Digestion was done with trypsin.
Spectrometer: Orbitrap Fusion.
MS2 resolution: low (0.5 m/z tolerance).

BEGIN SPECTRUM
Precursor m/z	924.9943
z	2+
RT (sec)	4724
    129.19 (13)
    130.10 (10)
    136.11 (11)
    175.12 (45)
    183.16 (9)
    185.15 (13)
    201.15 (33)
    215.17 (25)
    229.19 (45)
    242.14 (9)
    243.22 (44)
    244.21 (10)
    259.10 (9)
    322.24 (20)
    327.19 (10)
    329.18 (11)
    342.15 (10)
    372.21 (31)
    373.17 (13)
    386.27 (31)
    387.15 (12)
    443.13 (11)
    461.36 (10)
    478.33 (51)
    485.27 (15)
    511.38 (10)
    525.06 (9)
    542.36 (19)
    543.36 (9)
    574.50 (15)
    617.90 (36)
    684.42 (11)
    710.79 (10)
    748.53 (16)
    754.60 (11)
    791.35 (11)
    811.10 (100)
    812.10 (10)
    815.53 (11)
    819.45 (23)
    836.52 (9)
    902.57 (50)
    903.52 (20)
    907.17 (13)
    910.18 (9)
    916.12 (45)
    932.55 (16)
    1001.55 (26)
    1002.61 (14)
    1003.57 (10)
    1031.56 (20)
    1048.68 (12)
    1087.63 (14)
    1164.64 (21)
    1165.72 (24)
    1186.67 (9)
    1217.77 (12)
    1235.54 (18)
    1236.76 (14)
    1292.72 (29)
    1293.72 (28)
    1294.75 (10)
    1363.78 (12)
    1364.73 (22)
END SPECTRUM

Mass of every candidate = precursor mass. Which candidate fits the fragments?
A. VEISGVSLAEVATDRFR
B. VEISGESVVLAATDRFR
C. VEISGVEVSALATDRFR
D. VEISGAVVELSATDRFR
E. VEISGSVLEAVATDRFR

B
Matched b and y ions by option: 9 for A, 14 for B, 9 for C, 10 for D and 9 for E.

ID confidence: 0.99
Fragment annotation: 175.12 y1, 201.15 a2, 229.19 b2, 322.24 y2, 342.15 b3, 461.36 y3-NH3, 478.33 y3, 525.06 y9++, 574.50 y10++, 617.90 y11++, 684.42 b7-H2O, 754.60 y14++, 811.10 y15++, 819.45 y7-NH3, 836.52 y7, 916.12 p-H2O++, 932.55 y8-NH3, 1031.56 y9-NH3, 1048.68 y9, 1217.77 y11-NH3, 1363.78 y12